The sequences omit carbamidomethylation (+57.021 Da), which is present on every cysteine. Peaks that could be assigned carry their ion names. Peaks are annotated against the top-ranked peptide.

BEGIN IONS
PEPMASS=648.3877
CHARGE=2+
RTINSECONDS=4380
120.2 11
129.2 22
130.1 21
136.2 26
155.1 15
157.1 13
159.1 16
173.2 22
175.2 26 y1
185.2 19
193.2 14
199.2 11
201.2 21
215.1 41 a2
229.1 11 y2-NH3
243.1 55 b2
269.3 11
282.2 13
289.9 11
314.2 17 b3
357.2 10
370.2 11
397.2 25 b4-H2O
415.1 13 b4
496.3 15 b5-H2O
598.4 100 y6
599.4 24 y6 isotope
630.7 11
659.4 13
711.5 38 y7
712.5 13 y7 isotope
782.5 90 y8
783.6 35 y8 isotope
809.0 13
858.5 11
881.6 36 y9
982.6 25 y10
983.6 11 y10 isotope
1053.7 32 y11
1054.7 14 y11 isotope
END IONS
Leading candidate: LEATVALPALAAR
Confidence: 99%
Chemical formula: C58H102N16O17
Calculated monoisotopic mass: 1294.7609 Da
Backbone bonds with an ion: 7 of 12
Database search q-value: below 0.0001
Protein: Steroid C26-monooxygenase (MSMEG_6312, A0R5U2)
Location: 374-386
Species: Mycolicibacterium smegmatis
Precursor neutral mass: 1294.761 Da
Order not fixed by the main ion series: L1-E2, P8-A12

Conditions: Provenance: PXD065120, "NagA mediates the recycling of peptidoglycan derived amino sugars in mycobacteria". Source species: Mycolicibacterium smegmatis. The sample: material: whole cells; medium: Middlebrook 7H9; time: mid-exponential phase (OD600 0.8); genotype: wild type. The protease here was trypsin. These spectra were measured on Orbitrap Fusion. Fragment masses are of low resolution, good to about 0.5 m/z.